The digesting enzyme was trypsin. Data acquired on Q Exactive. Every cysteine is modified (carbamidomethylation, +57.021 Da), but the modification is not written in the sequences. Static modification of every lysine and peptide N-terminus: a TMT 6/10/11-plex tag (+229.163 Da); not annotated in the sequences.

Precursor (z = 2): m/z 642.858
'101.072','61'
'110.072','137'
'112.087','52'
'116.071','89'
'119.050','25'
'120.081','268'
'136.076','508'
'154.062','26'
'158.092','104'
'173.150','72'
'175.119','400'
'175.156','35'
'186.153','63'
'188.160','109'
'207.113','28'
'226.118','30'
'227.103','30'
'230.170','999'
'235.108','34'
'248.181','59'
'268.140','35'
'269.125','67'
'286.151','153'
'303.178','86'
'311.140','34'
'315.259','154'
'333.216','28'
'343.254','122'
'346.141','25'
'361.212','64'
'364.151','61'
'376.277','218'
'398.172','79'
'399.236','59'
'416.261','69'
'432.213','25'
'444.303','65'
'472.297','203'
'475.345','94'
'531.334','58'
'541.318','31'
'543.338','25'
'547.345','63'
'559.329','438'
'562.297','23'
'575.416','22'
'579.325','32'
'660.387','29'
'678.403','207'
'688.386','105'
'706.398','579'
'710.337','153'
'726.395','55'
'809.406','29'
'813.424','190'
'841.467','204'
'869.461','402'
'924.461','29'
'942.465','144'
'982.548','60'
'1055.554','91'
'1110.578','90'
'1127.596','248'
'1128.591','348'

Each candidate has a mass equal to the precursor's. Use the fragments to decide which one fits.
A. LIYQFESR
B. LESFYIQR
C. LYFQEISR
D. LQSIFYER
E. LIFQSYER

The answer is LESFYIQR, option B. b and y ions with a match: 3 for A, 13 for B, 3 for C, 3 for D and 3 for E.

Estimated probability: 99%
Assignments:
- 175.119: y1
- 303.178: y2
- 416.261: y3
- 579.325: y4
- 726.395: y5
- 813.424: y6
- 942.465: y7
- 343.254: b1
- 472.297: b2
- 559.329: b3
- 706.398: b4
- 869.461: b5
- 982.548: b6
- 158.092: y1-NH3
- 286.151: y2-NH3
- 399.236: y3-NH3
- 562.297: y4-NH3
- 924.461: y7-H2O
- 541.318: b3-H2O
- 688.386: b4-H2O
- 315.259: a1
- 444.303: a2
- 531.334: a3
- 678.403: a4
- 841.467: a5
- 207.113: internal-SF-CO
- 235.108: internal-SF
- 311.140: internal-FY
- 346.141: internal-ESF-H2O
- 364.151: internal-ESF
- 398.172: internal-SFY
- 101.072: imm. Q
- 112.087: imm. R-NH3
- 120.081: imm. F
- 136.076: imm. Y
- 230.170: tag ion